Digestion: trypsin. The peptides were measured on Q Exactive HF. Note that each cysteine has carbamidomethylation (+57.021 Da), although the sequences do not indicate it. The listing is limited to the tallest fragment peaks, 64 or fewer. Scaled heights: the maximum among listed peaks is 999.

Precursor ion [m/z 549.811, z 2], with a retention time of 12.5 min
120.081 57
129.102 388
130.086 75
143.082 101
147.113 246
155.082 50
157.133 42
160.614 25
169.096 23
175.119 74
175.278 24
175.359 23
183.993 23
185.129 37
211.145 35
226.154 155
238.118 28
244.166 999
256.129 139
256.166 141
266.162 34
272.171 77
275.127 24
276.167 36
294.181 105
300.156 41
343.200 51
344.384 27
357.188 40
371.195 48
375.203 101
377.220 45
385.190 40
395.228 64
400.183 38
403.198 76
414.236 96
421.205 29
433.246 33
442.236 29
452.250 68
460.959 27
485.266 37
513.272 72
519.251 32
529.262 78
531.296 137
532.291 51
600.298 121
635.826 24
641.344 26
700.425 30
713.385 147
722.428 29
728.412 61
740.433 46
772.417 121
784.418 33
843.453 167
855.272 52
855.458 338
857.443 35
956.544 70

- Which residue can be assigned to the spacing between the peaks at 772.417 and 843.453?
  The match is alanine (A): gap 71.036, residue mass 71.037.

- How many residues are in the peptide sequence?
  Number of residues: 11.

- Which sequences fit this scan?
  #1 AALADAKVDPK, probability 99%

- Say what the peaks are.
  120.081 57 ?
129.102 388 y1-H2O
130.086 75 y1-NH3
143.082 101 b2
147.113 246 y1
155.082 50 ?
157.133 42 int AL-CO
160.614 25 ?
169.096 23 ?
175.119 74 ?
175.278 24 ?
175.359 23 ?
183.993 23 ?
185.129 37 int AL
211.145 35 ?
226.154 155 y2-H2O
238.118 28 ?
244.166 999 y2
256.129 139 ?
256.166 141 b3
266.162 34 ?
272.171 77 ?
275.127 24 ?
276.167 36 ?
294.181 105 ?
300.156 41 int LAD
343.200 51 int KVD
344.384 27 ?
357.188 40 ?
371.195 48 int ALAD
375.203 101 ?
377.220 45 ?
385.190 40 ?
395.228 64 ?
400.183 38 ?
403.198 76 ?
414.236 96 a5
421.205 29 ?
433.246 33 ?
442.236 29 b5
452.250 68 ?
460.959 27 ?
485.266 37 ?
513.272 72 b6
519.251 32 ?
529.262 78 ?
531.296 137 ?
532.291 51 ?
600.298 121 ?
635.826 24 ?
641.344 26 ?
700.425 30 ?
713.385 147 ?
722.428 29 b8-H2O
728.412 61 ?
740.433 46 b8
772.417 121 y7
784.418 33 ?
843.453 167 y8
855.272 52 ?
855.458 338 b9
857.443 35 ?
956.544 70 y9

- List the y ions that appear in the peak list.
  y1, y2, y7, y8 and y9.